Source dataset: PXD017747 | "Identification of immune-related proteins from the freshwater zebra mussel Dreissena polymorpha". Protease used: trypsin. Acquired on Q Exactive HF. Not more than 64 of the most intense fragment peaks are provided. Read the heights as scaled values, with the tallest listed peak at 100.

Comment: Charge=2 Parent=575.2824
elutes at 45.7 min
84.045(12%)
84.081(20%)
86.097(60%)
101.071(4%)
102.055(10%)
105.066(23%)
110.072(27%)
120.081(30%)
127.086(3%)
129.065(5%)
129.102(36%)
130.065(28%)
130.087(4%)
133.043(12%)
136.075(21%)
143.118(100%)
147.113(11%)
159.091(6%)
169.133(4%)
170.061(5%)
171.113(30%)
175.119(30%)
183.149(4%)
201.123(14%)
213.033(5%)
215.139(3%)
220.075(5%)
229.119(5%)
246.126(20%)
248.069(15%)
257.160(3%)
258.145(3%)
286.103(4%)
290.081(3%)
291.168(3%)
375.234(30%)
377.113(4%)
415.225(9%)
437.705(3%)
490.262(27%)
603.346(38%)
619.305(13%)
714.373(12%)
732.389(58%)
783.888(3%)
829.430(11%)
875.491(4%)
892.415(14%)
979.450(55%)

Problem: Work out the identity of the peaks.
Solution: a2 (143.118) | Imm-L/I (86.097) | y6 (732.389) | y8 (979.450) | y5 (603.346) | y1 (175.119) | b2 (171.113) | y3 (375.234) | y4 (490.262) | SC(+57.02) internal (248.069) | y7 (892.415) | IS internal (201.123) | Imm-C(cam) (133.043) | Imm-E-H2O (84.045) | y6-H2O (714.373) | Imm-E (102.055) | SC(+57.02)-CO internal (220.075) | LD internal (229.119) | SC(+57.02)E internal (377.113) | y7-H2O^2+ (437.705) | y2-NH3 (257.160) | b3 (258.145) | C(+57.02)E internal (290.081)

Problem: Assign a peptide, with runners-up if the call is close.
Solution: {"GISC(+57.02)ELDTVR": 0.99}

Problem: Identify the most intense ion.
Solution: m/z 143.118 corresponds to a2, i.e. the first 2 residues (GI), charge 1+, minus CO.